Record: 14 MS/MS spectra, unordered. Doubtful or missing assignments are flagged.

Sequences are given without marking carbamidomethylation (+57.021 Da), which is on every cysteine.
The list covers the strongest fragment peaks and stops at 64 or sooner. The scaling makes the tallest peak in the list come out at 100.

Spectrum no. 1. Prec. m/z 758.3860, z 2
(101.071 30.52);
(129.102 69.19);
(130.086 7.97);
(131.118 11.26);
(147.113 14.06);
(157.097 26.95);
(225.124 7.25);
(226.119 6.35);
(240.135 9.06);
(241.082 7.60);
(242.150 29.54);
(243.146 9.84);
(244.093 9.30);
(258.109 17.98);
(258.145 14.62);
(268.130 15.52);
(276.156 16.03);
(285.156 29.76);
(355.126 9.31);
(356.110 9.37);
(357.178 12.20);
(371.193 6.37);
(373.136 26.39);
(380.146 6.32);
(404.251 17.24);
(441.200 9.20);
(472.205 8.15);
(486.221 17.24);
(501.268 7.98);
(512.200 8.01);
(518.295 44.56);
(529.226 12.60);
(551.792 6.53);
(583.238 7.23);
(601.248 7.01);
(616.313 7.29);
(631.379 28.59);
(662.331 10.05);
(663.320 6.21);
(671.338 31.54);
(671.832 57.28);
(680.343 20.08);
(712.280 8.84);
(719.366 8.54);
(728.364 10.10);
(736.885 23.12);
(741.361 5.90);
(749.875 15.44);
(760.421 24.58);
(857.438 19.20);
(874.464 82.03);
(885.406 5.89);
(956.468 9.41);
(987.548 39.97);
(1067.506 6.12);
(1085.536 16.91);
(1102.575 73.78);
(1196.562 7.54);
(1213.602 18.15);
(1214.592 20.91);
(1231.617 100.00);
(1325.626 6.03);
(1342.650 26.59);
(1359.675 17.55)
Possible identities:
1. [+42.0106]-IQEDINEINKEK picked at isotope +1 (prob. 85%)
2. anything else (prob. 15%)
Assigned peaks: imm(Q) = 101.071; y1-H2O = 129.102; y1-NH3 = 130.086; y1 = 147.113; int(NK) = 243.146; int(NE) = 244.093; int(QE) = 258.109; y2-H2O = 258.145; y2 = 276.156; int(QED-H2O) = 355.126; int(INE) = 357.178; int(QED) = 373.136; y3 = 404.251; int(EDIN) = 472.205; int(QEDI) = 486.221; y4-NH3 = 501.268; y4 = 518.295; y9++ = 551.792; y10++ = 616.313; y5 = 631.379; y11-H2O++ = 671.338; y11-NH3++ = 671.832; y11++ = 680.343; y6 = 760.421; y7-NH3 = 857.438; y7 = 874.464; y8 = 987.548; y9 = 1102.575; y10-H2O = 1213.602; y10-NH3 = 1214.592; y10 = 1231.617; y11-NH3 = 1342.650; y11 = 1359.675

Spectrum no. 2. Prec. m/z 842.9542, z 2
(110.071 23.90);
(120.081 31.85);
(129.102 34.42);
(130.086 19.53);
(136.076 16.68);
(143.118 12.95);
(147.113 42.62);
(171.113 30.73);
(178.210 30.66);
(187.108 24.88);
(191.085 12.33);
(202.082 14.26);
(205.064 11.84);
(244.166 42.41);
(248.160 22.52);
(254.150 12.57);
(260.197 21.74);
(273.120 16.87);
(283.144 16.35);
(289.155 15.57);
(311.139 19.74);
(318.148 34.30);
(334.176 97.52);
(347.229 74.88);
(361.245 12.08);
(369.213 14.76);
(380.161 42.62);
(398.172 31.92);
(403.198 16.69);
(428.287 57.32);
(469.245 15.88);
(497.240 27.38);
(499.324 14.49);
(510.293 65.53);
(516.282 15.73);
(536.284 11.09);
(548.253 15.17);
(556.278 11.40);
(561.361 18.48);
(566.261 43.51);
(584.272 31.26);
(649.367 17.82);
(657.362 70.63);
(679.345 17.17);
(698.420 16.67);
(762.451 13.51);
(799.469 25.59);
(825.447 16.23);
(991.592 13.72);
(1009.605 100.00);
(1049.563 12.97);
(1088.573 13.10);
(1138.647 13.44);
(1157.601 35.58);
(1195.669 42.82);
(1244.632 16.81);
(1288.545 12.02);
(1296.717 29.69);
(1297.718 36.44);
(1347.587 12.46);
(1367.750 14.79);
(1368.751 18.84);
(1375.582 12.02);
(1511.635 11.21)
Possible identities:
1. LGM[+15.9949]ATGEPITHSLLTK (prob. 99%)
Assigned peaks: imm(H) = 110.071; y1-H2O = 129.102; y1-NH3 = 130.086; a2 = 143.118; y1 = 147.113; b2 = 171.113; y2 = 248.160; b3-CH4SO = 254.150; b3 = 318.148; y3 = 361.245; int(PITHS) = 536.284; y5 = 561.361; int(PITHSL) = 649.367; y6 = 698.420; y7 = 799.469; y9-H2O = 991.592; y9 = 1009.605; y10 = 1138.647; y11 = 1195.669; y12 = 1296.717; y12 13C = 1297.718; y13 = 1367.750; y13 13C = 1368.751

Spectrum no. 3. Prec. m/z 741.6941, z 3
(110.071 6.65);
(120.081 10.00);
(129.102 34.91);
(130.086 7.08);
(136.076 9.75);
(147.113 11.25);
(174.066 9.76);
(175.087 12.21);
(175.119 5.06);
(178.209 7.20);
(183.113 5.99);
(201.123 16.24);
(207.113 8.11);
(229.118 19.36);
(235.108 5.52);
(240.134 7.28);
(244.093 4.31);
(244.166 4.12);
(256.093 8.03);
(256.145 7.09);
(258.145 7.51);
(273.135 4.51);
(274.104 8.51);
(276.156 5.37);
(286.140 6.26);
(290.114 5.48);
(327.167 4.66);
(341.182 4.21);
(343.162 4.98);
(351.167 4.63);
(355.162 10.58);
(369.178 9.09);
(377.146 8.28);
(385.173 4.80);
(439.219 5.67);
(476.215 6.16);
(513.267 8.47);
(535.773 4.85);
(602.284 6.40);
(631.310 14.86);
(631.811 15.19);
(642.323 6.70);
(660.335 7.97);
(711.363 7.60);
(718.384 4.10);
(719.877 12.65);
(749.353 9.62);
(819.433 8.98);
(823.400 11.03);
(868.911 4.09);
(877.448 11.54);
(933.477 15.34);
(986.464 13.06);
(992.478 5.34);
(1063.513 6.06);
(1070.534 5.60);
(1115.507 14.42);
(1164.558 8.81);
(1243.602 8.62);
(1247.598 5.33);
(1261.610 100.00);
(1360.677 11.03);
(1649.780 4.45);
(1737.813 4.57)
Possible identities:
1. IDGTVSSW[+15.9949]VPTADKFYYEK picked at isotope +1 (prob. 99%)
Assigned peaks: imm(F) = 120.081; y1-H2O = 129.102; y1-NH3 = 130.086; imm(Y) = 136.076; y1 = 147.113; a2 = 201.123; b2 = 229.118; int(DGT-H2O) = 256.093; a3 = 258.145; int(DGT) = 274.104; y2 = 276.156; b3 = 286.140; int(SW[+15.9949]) = 290.114; b4-H2O = 369.178; int(SSW[+15.9949]) = 377.146; int(PTAD) = 385.173; y3 = 439.219; int(VSSW[+15.9949]) = 476.215; int(PTADK) = 513.267; y4 = 602.284; y10++ = 631.310; y10++ 13C = 631.811; int(PTADKF) = 660.335; y5 = 749.353; y14++ = 868.911; y6 = 877.448; y7 = 992.478; y8 = 1063.513; y9 = 1164.558; y10-H2O = 1243.602; y10 = 1261.610; y11 = 1360.677; y13 = 1649.780

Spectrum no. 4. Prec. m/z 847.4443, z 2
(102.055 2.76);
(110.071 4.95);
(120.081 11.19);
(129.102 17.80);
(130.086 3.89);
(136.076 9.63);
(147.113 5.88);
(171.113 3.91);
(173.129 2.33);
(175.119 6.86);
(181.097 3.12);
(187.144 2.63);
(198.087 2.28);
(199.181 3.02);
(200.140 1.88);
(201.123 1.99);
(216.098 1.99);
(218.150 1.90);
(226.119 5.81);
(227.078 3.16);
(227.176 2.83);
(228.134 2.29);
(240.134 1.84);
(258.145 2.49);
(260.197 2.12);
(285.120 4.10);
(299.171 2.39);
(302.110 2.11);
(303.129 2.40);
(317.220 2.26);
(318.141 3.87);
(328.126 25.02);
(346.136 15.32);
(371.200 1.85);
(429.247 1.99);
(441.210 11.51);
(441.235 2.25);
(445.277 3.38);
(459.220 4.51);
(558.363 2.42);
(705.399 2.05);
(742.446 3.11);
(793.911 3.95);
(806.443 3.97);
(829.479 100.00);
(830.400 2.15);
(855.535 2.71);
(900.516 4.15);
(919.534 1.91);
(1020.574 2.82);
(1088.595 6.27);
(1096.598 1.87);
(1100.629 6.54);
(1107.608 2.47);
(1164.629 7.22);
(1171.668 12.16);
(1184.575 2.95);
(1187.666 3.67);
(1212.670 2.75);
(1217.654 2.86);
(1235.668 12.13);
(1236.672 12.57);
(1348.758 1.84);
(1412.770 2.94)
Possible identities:
1. [+42.0106]-SN[+0.9840]TIAGSTLTM[+15.9949]IQGLK (prob. 90%)
Assigned peaks: a1 = 102.055; y1-H2O = 129.102; y1-NH3 = 130.086; y1 = 147.113; int(AGS-H2O) = 198.087; int(AGS) = 216.098; y2 = 260.197; int(IQG) = 299.171; y3 = 317.220; y4 = 445.277; y5 = 558.363; y6 = 705.399; y7-CH4SO = 742.446; y7 = 806.443; y8-CH4SO = 855.535; y8 = 919.534; y9 = 1020.574; y11-CH4SO = 1100.629; y10 = 1107.608; y11 = 1164.629; y12-CH4SO = 1171.668; y12-H2O = 1217.654; y12 = 1235.668; y12 13C = 1236.672; y13 = 1348.758

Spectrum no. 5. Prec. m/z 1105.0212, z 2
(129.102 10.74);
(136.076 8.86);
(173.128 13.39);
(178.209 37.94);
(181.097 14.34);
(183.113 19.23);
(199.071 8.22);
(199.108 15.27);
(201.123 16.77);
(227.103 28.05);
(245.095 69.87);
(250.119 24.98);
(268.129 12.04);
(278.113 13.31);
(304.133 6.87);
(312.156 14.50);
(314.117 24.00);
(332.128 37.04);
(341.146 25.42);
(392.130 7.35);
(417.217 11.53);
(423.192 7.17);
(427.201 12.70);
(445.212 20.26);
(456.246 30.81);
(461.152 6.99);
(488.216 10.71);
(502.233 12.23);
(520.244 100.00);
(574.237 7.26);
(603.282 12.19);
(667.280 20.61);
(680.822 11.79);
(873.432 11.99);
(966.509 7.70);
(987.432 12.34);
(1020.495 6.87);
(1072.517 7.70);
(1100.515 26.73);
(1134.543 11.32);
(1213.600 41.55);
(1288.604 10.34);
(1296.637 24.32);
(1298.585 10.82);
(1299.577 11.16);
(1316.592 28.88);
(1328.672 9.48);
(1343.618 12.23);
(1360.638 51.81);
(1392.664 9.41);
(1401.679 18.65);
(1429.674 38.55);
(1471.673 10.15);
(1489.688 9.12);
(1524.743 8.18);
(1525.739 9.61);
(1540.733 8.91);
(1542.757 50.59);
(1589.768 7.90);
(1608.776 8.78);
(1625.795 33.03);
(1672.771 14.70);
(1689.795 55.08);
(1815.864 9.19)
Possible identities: no confident match

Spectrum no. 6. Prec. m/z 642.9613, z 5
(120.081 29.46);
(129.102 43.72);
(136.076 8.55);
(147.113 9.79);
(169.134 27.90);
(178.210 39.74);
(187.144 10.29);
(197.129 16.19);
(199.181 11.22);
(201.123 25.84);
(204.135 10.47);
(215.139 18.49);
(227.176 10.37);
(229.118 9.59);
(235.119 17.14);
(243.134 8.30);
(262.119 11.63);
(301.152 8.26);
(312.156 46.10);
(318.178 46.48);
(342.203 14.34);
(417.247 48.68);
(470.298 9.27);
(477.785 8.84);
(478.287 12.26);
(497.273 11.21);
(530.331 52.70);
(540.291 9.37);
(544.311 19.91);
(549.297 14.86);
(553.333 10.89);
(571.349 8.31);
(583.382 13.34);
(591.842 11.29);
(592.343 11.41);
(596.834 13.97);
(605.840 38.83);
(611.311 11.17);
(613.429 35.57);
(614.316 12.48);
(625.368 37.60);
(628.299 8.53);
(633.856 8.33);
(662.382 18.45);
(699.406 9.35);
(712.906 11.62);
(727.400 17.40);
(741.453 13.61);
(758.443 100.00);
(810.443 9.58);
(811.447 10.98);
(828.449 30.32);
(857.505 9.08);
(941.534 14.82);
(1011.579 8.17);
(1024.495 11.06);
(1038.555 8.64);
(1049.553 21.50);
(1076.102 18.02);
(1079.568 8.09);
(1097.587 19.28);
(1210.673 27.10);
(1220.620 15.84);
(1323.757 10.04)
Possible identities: not identified

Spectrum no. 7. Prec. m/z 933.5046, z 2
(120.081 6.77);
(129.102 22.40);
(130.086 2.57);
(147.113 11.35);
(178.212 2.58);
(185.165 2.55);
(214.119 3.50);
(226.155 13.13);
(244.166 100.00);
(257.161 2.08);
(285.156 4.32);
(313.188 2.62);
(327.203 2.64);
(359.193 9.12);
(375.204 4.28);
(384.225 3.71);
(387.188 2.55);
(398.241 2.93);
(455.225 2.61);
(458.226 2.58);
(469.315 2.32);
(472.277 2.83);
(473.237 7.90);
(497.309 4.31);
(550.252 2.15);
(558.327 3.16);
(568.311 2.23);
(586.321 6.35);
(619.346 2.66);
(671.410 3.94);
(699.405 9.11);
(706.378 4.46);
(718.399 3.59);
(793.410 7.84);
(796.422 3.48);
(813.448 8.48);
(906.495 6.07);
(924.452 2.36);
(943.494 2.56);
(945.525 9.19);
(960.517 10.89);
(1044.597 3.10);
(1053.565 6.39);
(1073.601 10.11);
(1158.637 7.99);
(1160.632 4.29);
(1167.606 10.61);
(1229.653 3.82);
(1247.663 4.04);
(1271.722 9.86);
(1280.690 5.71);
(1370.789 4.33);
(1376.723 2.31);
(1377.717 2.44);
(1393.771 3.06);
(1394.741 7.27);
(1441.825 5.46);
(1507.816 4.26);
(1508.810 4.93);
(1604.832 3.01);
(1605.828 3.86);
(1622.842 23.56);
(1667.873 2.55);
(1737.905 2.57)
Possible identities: no peptide assigned

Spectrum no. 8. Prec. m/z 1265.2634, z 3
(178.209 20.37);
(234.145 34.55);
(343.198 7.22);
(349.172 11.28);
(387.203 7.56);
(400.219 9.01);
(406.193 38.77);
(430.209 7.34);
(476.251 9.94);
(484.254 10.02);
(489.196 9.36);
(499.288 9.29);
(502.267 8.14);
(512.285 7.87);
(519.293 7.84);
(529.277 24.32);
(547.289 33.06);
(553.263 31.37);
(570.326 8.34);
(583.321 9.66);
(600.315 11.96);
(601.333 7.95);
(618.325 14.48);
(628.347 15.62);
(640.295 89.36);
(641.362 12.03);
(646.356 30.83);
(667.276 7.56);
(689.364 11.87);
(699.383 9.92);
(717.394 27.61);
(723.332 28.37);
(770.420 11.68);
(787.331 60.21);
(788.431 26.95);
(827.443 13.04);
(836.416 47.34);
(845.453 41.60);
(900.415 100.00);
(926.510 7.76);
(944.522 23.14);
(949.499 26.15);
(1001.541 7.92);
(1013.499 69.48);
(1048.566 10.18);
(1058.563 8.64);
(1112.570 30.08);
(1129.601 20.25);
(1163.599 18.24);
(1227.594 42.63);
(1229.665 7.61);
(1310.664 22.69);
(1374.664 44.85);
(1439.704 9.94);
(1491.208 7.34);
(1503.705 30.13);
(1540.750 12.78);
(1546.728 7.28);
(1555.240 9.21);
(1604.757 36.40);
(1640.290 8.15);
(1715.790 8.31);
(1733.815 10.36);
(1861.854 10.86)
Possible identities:
1. FGVTAAVAAGVGGAVSAGSADSEEQTEFDVILM[+15.9949]SFGDSK (prob. 99%)
Assigned peaks: y2 = 234.145; int(VTAA) = 343.198; y3 = 349.172; b4-H2O = 387.203; y4 = 406.193; b5 = 476.251; a6 = 519.293; b6-H2O = 529.277; b6 = 547.289; y5 = 553.263; b7-H2O = 628.347; y6 = 640.295; b7 = 646.356; b8-H2O = 699.383; b8 = 717.394; y7-CH4SO = 723.332; b9-H2O = 770.420; y7 = 787.331; b9 = 788.431; b10-H2O = 827.443; y8-CH4SO = 836.416; b10 = 845.453; y8 = 900.415; b11-H2O = 926.510; b11 = 944.522; y9-CH4SO = 949.499; b12 = 1001.541; y9 = 1013.499; y10-CH4SO = 1048.566; b13 = 1058.563; y10 = 1112.570; b14 = 1129.601; y11-CH4SO = 1163.599; y11 = 1227.594; y12-CH4SO = 1310.664; y12 = 1374.664; y13-CH4SO = 1439.704; y13 = 1503.705; y14-CH4SO = 1540.750; y14 = 1604.757; y15-NH3 = 1715.790; y16 = 1861.854

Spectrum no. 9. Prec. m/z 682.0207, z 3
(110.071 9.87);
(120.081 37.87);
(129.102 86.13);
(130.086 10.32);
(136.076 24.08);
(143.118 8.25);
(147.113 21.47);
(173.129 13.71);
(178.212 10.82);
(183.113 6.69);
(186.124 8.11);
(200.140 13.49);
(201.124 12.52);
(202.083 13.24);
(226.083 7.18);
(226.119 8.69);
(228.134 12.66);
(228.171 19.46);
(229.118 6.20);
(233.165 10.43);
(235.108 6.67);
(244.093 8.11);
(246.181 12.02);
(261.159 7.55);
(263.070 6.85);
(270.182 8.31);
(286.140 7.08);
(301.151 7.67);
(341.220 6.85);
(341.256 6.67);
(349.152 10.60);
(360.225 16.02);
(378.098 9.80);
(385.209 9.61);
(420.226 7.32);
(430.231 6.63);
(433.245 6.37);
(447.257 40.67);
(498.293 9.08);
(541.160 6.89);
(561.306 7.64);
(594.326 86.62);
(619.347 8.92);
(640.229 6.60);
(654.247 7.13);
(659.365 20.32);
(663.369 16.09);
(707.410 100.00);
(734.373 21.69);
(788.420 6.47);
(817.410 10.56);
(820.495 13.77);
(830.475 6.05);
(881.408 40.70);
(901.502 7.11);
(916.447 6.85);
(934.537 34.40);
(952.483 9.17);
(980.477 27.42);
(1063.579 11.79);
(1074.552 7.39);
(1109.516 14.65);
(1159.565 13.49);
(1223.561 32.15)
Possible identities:
1. VKIYDDM[+15.9949]VENILFSNVK picked at isotope +1 (prob. 99%)
Assigned peaks: imm(F) = 120.081; y1-H2O = 129.102; y1-NH3 = 130.086; imm(Y) = 136.076; y1 = 147.113; int(NI-CO) = 200.140; int(VE-CO) = 201.124; int(SN) = 202.083; int(EN-H2O) = 226.083; int(NI) = 228.134; b2 = 228.171; int(VE) = 229.118; int(LF-CO) = 233.165; int(FS) = 235.108; int(EN) = 244.093; y2 = 246.181; int(LF) = 261.159; int(DM[+15.9949]) = 263.070; int(SNV) = 301.151; int(NIL) = 341.220; b3 = 341.256; int(FSN) = 349.152; y3 = 360.225; int(DDM[+15.9949]) = 378.098; y4-NH3 = 430.231; y4 = 447.257; int(YDDM[+15.9949]) = 541.160; y5 = 594.326; b5 = 619.347; y6 = 707.410; b6 = 734.373; b7-CH4SO = 817.410; y7 = 820.495; b7 = 881.408; y8 = 934.537; a8 = 952.483; b8 = 980.477; y9 = 1063.579; b9 = 1109.516; b10-CH4SO = 1159.565; b10 = 1223.561

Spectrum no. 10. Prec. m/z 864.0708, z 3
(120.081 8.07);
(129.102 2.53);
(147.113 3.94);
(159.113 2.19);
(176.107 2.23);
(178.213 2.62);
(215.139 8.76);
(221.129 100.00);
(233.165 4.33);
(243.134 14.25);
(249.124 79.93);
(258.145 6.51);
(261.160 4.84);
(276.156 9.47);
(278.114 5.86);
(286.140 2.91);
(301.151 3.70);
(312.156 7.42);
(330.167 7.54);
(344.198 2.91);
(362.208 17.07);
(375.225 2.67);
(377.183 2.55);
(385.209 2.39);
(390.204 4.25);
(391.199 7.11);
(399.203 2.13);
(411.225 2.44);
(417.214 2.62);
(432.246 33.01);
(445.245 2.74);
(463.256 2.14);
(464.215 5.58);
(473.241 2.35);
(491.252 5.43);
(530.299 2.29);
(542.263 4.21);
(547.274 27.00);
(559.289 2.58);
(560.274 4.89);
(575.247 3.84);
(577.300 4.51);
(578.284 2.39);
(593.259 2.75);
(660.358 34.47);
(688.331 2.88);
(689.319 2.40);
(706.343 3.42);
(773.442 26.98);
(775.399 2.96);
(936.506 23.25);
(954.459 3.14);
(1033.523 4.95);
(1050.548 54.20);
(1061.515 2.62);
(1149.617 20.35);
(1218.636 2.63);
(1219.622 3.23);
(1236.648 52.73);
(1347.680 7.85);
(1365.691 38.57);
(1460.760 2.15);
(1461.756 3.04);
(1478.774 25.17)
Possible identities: no confident match

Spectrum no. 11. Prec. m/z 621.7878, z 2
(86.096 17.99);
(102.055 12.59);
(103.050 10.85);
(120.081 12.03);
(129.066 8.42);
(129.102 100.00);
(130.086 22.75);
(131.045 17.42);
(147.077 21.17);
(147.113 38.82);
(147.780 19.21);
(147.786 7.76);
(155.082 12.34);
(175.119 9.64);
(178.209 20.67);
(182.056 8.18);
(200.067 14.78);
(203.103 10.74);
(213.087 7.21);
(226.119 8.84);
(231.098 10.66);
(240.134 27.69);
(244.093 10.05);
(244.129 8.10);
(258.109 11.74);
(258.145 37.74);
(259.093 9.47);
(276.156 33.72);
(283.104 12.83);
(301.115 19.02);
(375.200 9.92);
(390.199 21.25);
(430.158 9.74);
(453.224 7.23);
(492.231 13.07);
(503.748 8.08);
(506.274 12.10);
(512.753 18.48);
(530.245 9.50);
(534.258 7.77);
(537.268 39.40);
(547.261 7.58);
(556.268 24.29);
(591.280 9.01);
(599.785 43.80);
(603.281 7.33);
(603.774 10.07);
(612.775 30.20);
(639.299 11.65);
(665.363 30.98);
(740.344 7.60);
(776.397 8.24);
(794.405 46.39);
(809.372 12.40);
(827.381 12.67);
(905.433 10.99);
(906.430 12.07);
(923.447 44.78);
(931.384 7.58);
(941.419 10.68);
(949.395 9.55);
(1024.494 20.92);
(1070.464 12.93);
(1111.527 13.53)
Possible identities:
1. [+42.0106]-SSTEEKFNEK picked at isotope +2 (prob. 90%)
Assigned peaks: a1 = 102.055; imm(F) = 120.081; y1-H2O = 129.102; y1-NH3 = 130.086; y1 = 147.113; int(TE-CO) = 203.103; int(TE-H2O) = 213.087; int(TE) = 231.098; int(NE) = 244.093; y2-H2O = 258.145; int(EE) = 259.093; y2 = 276.156; y3 = 390.199; y7-H2O++ = 453.224; y8-H2O++ = 503.748; y8++ = 512.753; int(EEKF) = 534.258; y4 = 537.268; y9-H2O++ = 547.261; y9++ = 556.268; y5 = 665.363; y6-H2O = 776.397; y6 = 794.405; y7-H2O = 905.433; y7-NH3 = 906.430; y7 = 923.447; y8 = 1024.494; y9 = 1111.527

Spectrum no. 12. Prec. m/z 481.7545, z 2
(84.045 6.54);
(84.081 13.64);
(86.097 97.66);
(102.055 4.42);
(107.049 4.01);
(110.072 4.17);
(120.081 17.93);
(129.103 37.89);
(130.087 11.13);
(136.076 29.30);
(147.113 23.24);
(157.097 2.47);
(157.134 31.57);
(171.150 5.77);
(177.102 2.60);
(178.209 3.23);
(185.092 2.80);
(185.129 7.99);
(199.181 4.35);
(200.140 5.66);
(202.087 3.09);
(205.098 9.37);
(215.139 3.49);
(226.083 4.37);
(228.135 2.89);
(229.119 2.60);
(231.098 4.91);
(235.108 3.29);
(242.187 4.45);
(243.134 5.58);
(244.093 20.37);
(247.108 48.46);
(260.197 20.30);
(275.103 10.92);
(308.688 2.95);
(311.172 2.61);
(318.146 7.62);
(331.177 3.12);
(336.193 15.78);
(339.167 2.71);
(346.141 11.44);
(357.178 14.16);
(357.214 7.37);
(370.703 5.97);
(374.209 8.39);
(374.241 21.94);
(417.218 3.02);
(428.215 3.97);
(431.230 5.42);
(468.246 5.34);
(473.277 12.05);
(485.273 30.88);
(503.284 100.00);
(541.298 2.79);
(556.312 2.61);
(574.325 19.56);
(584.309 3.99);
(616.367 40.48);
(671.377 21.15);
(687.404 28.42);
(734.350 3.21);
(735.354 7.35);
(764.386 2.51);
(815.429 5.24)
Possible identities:
1. [-18.0106]-EYAIENLK picked at isotope +1 (prob. 99%)
Assigned peaks: a1 = 84.045; imm(K-NH3) = 84.081; imm(L/I) = 86.097; imm(E) = 102.055; y1-H2O = 129.103; y1-NH3 = 130.087; imm(Y) = 136.076; y1 = 147.113; int(AI-CO) = 157.134; int(AI) = 185.129; int(NL-CO) = 200.140; int(IE-CO) = 215.139; int(EN-H2O) = 226.083; int(NL) = 228.135; int(YA) = 235.108; y2-H2O = 242.187; int(IE) = 243.134; int(EN) = 244.093; a2 = 247.108; y2 = 260.197; b2 = 275.103; y5++ = 308.688; a3 = 318.146; int(IEN-H2O) = 339.167; b3 = 346.141; int(IEN) = 357.178; y3-NH3 = 357.214; y3 = 374.241; int(AIEN) = 428.215; y4-H2O = 485.273; y4 = 503.284; y5 = 616.367; y6 = 687.404

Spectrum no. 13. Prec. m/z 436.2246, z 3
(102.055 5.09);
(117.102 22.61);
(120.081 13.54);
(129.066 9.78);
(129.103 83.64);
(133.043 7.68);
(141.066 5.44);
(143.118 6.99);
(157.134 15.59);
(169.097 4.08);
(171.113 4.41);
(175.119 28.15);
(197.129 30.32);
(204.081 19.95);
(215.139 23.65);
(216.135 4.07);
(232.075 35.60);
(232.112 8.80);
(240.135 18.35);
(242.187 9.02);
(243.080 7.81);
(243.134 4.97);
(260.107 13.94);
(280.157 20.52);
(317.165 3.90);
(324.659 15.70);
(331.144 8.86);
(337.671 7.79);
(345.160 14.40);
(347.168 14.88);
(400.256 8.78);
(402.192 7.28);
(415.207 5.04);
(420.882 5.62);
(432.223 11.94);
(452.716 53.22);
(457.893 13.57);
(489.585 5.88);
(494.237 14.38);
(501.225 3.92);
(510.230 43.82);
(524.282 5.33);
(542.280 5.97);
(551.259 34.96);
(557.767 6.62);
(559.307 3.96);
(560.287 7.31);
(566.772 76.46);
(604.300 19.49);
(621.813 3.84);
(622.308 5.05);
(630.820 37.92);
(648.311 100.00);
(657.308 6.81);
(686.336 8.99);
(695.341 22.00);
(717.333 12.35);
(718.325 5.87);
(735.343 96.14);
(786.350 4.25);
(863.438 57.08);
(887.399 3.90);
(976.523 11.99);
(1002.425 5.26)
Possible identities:
1. VCAIKSPGFGDR (prob. 99%)
Assigned peaks: imm(F) = 120.081; imm(C(cam)) = 133.043; y1 = 175.119; int(CA-CO) = 204.081; int(KS) = 216.135; int(CA) = 232.075; a2 = 232.112; int(IK) = 242.187; b2 = 260.107; y6++ = 324.659; b3 = 331.144; int(CAI) = 345.160; y3 = 347.168; int(AIKS) = 400.256; y8++ = 432.223; y4 = 494.237; y10++ = 524.282; y5 = 551.259; b11-H2O++ = 557.767; b11++ = 566.772; y11++ = 604.300; y6 = 648.311; y7-H2O = 717.333; y7-H2O 13C = 718.325; y7 = 735.343; y8 = 863.438; y9 = 976.523

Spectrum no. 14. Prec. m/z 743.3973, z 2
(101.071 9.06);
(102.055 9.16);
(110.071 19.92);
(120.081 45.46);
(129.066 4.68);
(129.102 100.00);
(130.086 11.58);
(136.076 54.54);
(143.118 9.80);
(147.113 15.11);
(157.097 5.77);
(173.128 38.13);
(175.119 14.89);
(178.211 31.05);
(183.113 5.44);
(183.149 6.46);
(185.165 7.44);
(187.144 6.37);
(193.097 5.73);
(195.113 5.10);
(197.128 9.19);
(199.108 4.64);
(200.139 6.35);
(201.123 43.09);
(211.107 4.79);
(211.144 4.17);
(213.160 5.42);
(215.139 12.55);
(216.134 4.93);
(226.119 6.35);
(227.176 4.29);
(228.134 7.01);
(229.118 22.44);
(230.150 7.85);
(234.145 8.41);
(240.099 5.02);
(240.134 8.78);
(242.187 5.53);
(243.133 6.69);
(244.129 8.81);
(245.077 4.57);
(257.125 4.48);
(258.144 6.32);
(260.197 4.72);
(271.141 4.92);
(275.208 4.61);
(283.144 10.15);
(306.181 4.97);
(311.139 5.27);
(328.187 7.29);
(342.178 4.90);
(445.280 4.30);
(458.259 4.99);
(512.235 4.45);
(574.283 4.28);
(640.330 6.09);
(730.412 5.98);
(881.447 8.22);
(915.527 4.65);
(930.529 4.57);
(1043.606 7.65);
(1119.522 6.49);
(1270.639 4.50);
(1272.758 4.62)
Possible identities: not identified

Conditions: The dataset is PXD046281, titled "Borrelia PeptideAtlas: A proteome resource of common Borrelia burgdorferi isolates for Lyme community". The sample was sourced from Borreliella burgdorferi.